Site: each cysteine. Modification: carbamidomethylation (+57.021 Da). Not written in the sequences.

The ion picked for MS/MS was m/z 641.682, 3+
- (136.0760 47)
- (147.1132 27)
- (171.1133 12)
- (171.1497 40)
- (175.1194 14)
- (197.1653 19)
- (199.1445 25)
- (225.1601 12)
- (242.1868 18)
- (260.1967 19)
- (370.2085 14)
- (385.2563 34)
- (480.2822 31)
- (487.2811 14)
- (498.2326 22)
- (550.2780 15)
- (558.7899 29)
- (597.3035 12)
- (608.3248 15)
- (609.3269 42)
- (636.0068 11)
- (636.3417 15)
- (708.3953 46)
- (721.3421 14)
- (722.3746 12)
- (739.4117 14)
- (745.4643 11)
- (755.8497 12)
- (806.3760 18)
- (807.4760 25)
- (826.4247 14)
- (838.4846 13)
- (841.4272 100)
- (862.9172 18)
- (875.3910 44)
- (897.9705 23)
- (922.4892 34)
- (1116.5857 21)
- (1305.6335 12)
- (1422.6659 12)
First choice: KLPREDVYDVVEGYIK (0.99)
Theoretical neutral mass: 1922.0149 Da
Intensity explained: 68%
Protein's organism: Homo sapiens
Residues whose order the peaks leave open: P3-D6, G13-Y14
Ions assigned:
  136.0760 imm. Y
  147.1132 y1
  171.1497 internal VV-CO
  199.1445 internal VV
  225.1601 b2-NH3
  242.1868 b2
  260.1967 y2
  370.2085 b6^2
  480.2822 y4
  498.2326 internal PRED
  550.2780 b9-NH3^2
  558.7899 b9^2
  597.3035 internal PREDV
  608.3248 b10^2
  609.3269 y5
  636.0068 prec-NH3^3
  636.3417 prec-NH3^3 isotope
  708.3953 y6
  722.3746 b12^2
  739.4117 b6
  838.4846 b7
  841.4272 y14^2
  897.9705 y15^2
  922.4892 y8

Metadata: organism=Homo sapiens. Recorded for this sample: treatment: SP1 motif DNA; method: label-free; digestion: trypsin and LysC. Protease: trypsin. Fragmentation was carried out by HCD.